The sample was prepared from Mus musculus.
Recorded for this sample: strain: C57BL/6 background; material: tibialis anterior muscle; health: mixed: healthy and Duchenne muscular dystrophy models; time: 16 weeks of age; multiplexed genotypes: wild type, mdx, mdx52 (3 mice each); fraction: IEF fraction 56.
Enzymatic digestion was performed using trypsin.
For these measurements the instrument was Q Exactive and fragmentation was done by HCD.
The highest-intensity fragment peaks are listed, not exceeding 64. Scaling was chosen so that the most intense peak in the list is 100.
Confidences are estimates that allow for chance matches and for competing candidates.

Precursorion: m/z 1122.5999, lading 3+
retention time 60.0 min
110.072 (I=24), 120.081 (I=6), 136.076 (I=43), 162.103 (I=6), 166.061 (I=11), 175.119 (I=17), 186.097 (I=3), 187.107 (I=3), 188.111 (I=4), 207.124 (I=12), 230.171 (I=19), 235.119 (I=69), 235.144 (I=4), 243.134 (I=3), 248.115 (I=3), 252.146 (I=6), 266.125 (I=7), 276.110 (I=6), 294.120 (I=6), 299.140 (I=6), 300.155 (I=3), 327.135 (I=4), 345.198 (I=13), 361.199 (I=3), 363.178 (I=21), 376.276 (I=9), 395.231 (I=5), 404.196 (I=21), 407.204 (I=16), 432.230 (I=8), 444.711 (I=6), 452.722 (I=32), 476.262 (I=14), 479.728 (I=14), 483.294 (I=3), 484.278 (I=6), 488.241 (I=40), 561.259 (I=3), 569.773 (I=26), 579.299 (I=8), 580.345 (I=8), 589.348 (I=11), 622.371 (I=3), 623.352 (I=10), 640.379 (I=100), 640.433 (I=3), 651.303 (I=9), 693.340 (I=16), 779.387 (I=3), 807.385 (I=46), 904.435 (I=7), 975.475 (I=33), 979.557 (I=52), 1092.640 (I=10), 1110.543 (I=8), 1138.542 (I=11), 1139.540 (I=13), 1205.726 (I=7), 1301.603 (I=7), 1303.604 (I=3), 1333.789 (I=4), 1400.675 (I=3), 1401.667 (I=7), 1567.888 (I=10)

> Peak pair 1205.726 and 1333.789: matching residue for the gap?
They sit 128.063 apart, and that matches glutamine (Q) (residue mass 128.059).

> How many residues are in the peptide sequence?
Its length is 28 residues.

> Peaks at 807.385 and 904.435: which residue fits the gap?
Spacing 97.050 -> proline (P), residue mass 97.053.

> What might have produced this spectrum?
[+229.1629]-N[+0.9840]SFNNPAYYVLEGVPHQLLPLEPPSLAR
Estimated probability: 0.99
Lower-ranked matches: n/a

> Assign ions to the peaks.
110.072: immonium H; 120.081: immonium F; 136.076: immonium Y; 175.119: y1; 207.124: int PH-CO; 230.171: intact tag; 235.119: int PH; 243.134: int LE; 266.125: int HQ; 299.140: int YY-CO; 300.155: int LEG; 327.135: int YY; 345.198: b1; 363.178: int PHQ; 395.231: int PPSL; 432.230: b2; 476.262: int PHQL; 579.299: b3; 589.348: int PHQLL; 622.371: y6-H2O; 623.352: y6-NH3; 640.379: y6; 693.340: b4; 779.387: a5; 807.385: b5; 904.435: b6; 975.475: b7; 979.557: y9; 1092.640: y10; 1110.543: a8; 1138.542: b8; 1139.540: b8 iso1; 1205.726: y11; 1301.603: b9; 1333.789: y12; 1400.675: b10; 1567.888: y14

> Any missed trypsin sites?
None present.